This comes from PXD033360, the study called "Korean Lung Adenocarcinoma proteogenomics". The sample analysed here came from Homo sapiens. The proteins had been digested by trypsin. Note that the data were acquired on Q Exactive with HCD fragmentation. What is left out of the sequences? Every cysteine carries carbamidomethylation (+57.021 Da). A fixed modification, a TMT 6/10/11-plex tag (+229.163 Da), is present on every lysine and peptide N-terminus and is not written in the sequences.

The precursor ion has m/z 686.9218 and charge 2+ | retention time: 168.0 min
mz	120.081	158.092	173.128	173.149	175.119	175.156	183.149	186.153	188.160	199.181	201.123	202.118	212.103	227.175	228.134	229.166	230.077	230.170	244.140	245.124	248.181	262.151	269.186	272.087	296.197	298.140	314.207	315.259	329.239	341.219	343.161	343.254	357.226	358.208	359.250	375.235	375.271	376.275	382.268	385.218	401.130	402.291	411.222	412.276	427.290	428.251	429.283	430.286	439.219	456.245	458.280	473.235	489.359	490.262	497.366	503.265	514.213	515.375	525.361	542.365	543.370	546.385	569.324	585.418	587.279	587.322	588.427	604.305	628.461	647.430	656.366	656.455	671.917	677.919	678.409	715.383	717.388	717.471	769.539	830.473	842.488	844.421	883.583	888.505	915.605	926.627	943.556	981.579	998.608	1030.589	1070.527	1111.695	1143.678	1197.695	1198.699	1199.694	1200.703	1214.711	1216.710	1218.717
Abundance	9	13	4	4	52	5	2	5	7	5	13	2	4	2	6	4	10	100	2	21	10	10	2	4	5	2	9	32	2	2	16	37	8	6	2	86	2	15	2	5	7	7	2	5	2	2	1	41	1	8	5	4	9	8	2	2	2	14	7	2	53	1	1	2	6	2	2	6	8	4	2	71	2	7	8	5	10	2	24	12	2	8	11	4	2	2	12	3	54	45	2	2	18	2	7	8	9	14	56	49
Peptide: LSLLLNDISR - very strong, 99%
Formula: C58[13C]4H110N15[15N]O18
Monoisotopic mass: 1371.8289 Da
Mass error: +0.1 ppm
From protein: Pachytene checkpoint protein 2 homolog (TRIP13, Q15645)
Residues: 369-378
Protein's organism: Homo sapiens
Neutral mass: 1371.829 Da
Fragment annotation:
mz,ion
158.092,y_1-NH3
173.128,int(SL-CO)
175.119,y_1
199.181,int(LL-CO)
201.123,int(SL)
227.175,int(LL)
228.134,int(LN)
230.077,int(ND)
230.170,intact tag
244.140,y_2-H2O
245.124,y_2-NH3
262.151,y_2
296.197,int(SLL-H2O)
314.207,int(SLL)
315.259,a_1
341.219,int(LLN)
343.161,int(LND)
343.254,b_1
357.226,y_3-H2O
358.208,y_3-NH3
375.235,y_3
402.291,a_2
412.276,b_2-H2O
427.290,int(SLLL)
430.286,b_2
456.245,int(LLND)
473.235,y_4-NH3
490.262,y_4
515.375,a_3
525.361,b_3-H2O
543.370,b_3
587.279,y_5-NH3
604.305,y_5
628.461,a_4
656.455,b_4
677.919,p-H2O^2
678.409,p-NH3^2
717.388,y_6
769.539,b_5
830.473,y_7
883.583,b_6
943.556,y_8
981.579,b_7-NH3
998.608,b_7
1030.589,y_9
1111.695,b_8
Likely also present: VEEQEPELTSTPNFVVEVIK [z=4] - y_1 376.275, b_2 458.280, y_2 489.359, b_3 587.322, y_3 588.427, b_4 715.383, y_4 717.471, b_5 844.421, y_6 915.605, b_7 1070.527